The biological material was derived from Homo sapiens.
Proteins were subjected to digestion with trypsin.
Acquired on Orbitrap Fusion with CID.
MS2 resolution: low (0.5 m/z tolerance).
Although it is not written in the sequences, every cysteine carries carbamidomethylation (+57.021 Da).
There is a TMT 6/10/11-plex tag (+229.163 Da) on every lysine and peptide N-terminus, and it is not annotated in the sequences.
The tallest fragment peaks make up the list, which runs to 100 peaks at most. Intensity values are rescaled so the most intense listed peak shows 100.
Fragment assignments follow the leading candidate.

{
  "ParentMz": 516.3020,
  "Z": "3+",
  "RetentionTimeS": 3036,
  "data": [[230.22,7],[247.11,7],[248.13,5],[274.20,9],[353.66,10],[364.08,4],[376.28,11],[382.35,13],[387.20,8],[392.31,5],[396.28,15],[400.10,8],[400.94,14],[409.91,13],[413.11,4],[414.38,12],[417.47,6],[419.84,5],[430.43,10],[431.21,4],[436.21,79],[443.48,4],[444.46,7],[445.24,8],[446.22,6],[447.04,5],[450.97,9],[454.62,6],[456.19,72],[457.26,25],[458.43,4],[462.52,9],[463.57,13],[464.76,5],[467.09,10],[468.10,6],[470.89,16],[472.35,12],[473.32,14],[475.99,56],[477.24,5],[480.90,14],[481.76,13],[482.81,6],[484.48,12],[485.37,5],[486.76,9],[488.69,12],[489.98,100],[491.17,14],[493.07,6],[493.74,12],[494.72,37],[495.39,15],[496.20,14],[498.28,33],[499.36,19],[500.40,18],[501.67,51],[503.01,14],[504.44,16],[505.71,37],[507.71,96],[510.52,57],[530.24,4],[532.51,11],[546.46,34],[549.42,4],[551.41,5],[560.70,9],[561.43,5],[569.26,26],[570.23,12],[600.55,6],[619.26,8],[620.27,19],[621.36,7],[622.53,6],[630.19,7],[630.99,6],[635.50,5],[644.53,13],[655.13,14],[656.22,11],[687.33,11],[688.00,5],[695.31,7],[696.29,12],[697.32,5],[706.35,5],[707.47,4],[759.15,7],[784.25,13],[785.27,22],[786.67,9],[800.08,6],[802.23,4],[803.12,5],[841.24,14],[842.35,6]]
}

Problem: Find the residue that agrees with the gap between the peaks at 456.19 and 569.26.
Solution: The observed gap, 113.07, agrees with the residue mass of leucine or isoleucine (L/I), 113.08.

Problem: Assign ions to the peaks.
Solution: 456.19 = y4 | 569.26 = y5 | 706.35 = y6 | 353.66 = y6++ | 382.35 = y7++ | 430.43 = b2 | 489.98 = b7++ | 546.46 = b8++ | 510.52 = parent-H2O+++ | 457.26 = y4 isotope | 570.23 = y5 isotope

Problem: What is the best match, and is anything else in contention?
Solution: VTPQEGHLPALR (99%)

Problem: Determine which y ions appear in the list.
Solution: y4, y5, y6 and y7.